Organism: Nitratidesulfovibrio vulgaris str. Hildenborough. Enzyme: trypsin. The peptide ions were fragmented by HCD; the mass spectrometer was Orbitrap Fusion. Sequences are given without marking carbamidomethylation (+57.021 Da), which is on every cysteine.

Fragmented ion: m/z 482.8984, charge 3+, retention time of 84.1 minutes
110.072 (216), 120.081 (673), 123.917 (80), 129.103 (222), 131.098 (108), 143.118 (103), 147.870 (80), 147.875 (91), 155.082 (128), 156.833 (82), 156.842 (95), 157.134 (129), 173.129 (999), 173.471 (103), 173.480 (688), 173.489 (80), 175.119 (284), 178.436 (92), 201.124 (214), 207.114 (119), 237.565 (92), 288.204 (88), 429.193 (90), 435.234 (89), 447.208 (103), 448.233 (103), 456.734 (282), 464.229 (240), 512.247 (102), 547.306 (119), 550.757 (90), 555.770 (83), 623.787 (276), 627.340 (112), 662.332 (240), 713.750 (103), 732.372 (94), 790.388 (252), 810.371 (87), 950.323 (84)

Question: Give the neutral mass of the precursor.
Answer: Applying (m/z − 1.00728) × 3 yields 1445.673 Da.

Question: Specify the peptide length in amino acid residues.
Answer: Length: 13 residues.

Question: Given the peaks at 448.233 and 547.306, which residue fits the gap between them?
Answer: Subtraction gives 99.073, which matches the residue mass of valine (V) (99.068).

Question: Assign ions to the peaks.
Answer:
mz,ion
110.072,Imm-H
120.081,Imm-F
173.129,a2
175.119,y1
201.124,b2
448.233,y4
464.229,y8(2+)
547.306,y5
623.787,y11(2+)
662.332,y6
790.388,y7

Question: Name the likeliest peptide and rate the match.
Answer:
1. SIFGDHQDVMAAR | secure, 99%

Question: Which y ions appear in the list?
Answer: y1, y4, y5, y6, y7, y8 and y11.